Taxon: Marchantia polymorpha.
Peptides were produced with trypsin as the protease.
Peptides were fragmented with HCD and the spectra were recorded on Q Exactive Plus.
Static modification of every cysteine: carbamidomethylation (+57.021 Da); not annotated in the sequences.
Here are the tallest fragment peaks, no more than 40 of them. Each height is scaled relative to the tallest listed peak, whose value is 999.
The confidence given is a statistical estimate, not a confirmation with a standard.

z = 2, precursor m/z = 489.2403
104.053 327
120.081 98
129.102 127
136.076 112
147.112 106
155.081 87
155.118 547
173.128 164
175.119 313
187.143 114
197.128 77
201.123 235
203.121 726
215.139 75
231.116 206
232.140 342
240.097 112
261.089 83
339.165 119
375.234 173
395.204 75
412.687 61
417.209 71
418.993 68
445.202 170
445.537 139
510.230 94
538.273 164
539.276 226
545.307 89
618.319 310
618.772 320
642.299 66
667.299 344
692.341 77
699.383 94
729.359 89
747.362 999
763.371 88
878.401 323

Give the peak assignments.
y1 +R at 175.119, y3 +SL at 375.234, y5 +QD at 618.319, y6 +E at 747.362, y7 +M at 878.401, b2 +VM at 231.116, a2 at 203.121, int(SL-CO) at 173.128, int(SL) at 201.123, int(ME) at 261.089, immonium M at 104.053

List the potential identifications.
VMEQDSLR, 99%

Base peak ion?
m/z 747.362: y6, the last 6 residues (EQDSLR), charge 1+.

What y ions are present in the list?
y1, y3, y5, y6 and y7.